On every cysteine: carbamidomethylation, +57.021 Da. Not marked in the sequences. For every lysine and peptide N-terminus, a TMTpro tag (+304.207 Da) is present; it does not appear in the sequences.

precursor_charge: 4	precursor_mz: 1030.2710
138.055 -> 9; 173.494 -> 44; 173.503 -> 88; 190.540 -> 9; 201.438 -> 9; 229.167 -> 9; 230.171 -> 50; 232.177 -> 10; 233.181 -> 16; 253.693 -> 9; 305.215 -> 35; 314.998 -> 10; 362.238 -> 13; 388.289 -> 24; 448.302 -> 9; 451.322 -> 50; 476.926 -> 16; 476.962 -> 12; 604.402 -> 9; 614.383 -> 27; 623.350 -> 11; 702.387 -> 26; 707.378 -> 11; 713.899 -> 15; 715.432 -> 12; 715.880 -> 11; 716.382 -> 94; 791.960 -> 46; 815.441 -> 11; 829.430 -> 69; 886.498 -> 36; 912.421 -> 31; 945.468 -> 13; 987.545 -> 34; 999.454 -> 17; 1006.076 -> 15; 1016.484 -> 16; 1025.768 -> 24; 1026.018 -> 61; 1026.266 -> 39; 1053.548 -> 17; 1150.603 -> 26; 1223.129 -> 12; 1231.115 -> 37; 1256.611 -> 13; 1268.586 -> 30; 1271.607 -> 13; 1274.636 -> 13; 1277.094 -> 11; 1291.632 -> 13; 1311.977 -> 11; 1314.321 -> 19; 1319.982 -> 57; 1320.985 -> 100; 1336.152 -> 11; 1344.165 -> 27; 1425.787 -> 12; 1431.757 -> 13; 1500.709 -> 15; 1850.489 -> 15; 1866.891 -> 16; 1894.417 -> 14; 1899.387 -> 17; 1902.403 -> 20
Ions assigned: y1 +K = 451.322, y2 +Y = 614.383, y3 +T = 715.432, y5 +GN = 886.498, y6 +T = 987.545, y7 +Y = 1150.603, y8++ +K = 791.960, y12++ = 1053.548, y15++ +PEE = 1231.115, y17++ +PE = 1344.165, b1 +G = 362.238, b3 +FN = 623.350, b5 +CE = 912.421, b6 +S = 999.454, b7 +K = 1431.757, b7++ = 716.382, b9++ +PE = 829.430, b16++ = 1268.586, b7-H2O++ = 707.378, prec-H2O++++ = 1025.768, prec-NH3++++ = 1026.018, tag ion = 305.215, prec-NH3++++ isotope = 1026.266
Putative peptide: GFNCESKPEPEETCFDKYTGNTYK (99%)
Modified residues: only the fixed ones; Elemental formula: C157[13C]28H281N35[15N]8O57S2; Mass error: -0.1 ppm; Protein match: Fibronectin (Fn1, P11276); Taxon: Mus musculus; Order not shown by the fragments: F2-N3, C4-E5, P8-E9, P10-E12, T13-D16, G20-N21

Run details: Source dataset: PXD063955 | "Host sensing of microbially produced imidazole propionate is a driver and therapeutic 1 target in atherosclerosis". The sample under study is from Mus musculus. Protein cleavage by trypsin. Note that the data were acquired on Orbitrap Fusion with HCD fragmentation.